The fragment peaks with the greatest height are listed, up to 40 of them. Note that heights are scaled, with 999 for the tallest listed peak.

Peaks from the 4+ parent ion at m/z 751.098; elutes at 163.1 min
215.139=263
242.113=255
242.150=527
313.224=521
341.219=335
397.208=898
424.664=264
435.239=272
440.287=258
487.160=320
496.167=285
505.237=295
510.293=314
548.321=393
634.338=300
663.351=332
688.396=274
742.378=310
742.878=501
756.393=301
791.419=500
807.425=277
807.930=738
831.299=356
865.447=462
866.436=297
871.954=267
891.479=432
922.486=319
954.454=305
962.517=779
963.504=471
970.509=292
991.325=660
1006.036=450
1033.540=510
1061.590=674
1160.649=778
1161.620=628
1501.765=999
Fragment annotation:
int(PGS): 242.113
int(LQ): 242.150
int(PALD): 397.208
y(3): 435.239
b(8)-H2O 2+: 487.160
b(8) 2+: 496.167
int(PALDL): 510.293
y(4): 548.321
y(5): 663.351
y(13)-H2O 2+: 742.378
y(13)-NH3 2+: 742.878
y(6): 791.419
y(14) 2+: 807.930
b(7): 831.299
y(15) 2+: 865.447
b(8): 991.325
y(18) 2+: 1006.036
y(8): 1033.540
y(13): 1501.765
Sequence: ESHM(+15.99)SENC(+57.02)PALDLPGSVQELQDLC(+57.02)KK 90%
PTMs: oxidation on M4, carbamidomethylation on C8 and carbamidomethylation on C24 | Formula: C123H201N35O46S3 | Calculated mass: 3000.3627 Da | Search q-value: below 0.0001 | Source protein: Troponin I type 2a (Skeletal, fast), tandem duplicate 4 isoform X1 (tnni2a.4, A0A8M2BA47) | Location: 40-65 | Species: Danio rerio | Order not fixed by the main ion series: E1-N7, P9-L11, P14-Q18, E19-L20, C24-K26

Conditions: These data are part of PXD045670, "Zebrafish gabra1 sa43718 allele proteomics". Sample from Danio rerio. TCA precipitation, PreOmics iST tryptic digestion, C18 nanoLC (180 min gradient), Q Exactive Plus DDA top10 positive mode, label-free spectral counts. Sample conditions: material: whole brain homogenate. Protein digestion was performed with trypsin.